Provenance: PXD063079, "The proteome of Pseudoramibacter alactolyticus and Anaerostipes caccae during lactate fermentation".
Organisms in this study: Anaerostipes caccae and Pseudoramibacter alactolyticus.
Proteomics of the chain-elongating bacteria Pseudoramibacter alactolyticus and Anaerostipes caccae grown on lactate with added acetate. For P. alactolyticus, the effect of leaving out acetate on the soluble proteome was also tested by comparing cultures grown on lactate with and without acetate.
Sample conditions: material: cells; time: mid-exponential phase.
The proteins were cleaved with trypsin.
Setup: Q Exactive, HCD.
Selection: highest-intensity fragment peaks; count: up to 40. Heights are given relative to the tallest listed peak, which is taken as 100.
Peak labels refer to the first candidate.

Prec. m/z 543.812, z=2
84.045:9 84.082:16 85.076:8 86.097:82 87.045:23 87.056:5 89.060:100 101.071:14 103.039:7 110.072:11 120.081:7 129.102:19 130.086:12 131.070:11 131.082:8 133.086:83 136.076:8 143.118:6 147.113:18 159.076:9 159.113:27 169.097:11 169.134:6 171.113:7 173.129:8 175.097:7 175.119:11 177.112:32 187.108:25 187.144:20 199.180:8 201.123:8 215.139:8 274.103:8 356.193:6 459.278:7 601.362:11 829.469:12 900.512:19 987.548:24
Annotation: 147.113 = y1, 601.362 = y5, 829.469 = y7, 900.512 = y8, 987.548 = y9, 187.108 = b2, 129.102 = y1-H2O, 130.086 = y1-NH3, 169.097 = b2-H2O, 159.113 = a2, 274.103 = internal-SAD, 356.193 = internal-INQ, 84.045 = imm Q-NH3, 84.082 = imm K-NH3, 86.097 = imm L/I, 87.056 = imm N, 101.071 = imm Q
Best match: VSADINQLVK [high, 99%]
PTMs: none
Elemental formula: C47H83N13O16
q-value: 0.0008
Protein: Phospho-2-dehydro-3-deoxyheptonate aldolase (HMP0721_0994, E6MG61)
Protein's organism: Pseudoramibacter alactolyticus